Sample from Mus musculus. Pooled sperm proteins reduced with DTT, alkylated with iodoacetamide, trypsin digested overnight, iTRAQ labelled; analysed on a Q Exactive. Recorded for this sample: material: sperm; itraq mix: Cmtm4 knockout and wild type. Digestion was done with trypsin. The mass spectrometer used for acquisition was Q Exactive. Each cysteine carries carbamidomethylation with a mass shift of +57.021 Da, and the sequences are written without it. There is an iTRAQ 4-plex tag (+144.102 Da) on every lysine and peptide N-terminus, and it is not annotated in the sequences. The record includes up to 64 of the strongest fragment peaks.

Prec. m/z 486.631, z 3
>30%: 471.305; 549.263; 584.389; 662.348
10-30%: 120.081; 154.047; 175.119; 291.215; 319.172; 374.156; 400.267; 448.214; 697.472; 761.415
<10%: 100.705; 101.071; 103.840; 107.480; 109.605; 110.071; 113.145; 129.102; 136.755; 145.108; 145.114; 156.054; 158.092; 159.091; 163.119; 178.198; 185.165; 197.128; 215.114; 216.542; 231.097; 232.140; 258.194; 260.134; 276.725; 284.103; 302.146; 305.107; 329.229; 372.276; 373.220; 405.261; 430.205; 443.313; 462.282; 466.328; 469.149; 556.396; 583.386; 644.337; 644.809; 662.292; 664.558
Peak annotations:
175.119  y1 +R
232.140  y2 +G
319.172  y3 +S
448.214  y4 +E
549.263  y5 +T
662.348  y6 +L
761.415  y7 +V
258.194  b1 +L
329.229  b2 +A
400.267  b3 +A
471.305  b4 +A
584.389  b5 +L
697.472  b6 +I
158.092  y1-NH3
215.114  y2-NH3
302.146  y3-NH3
430.205  y4-H2O
644.337  y6-H2O
372.276  a3
443.313  a4
556.396  a5
231.097  int. TE
145.108  whole tag
Shortlist:
#1 LAAALIVLTESGR (secure)
Modified residues: only the fixed ones
Chemical formula: C62[13C]3H116N17[15N]O19
Calculated monoisotopic mass: 1456.8735 Da
Explained intensity: 70%
Bonds covered: 12 of 12
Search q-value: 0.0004
From protein: Isoform M1 of Pyruvate kinase PKM (Pkm, P52480-2)
Residues: 424-436
Species: Mus musculus
Neutral mass: 1456.871 Da
Specificity: one end was not made by the enzyme
Stretches of unproven order: none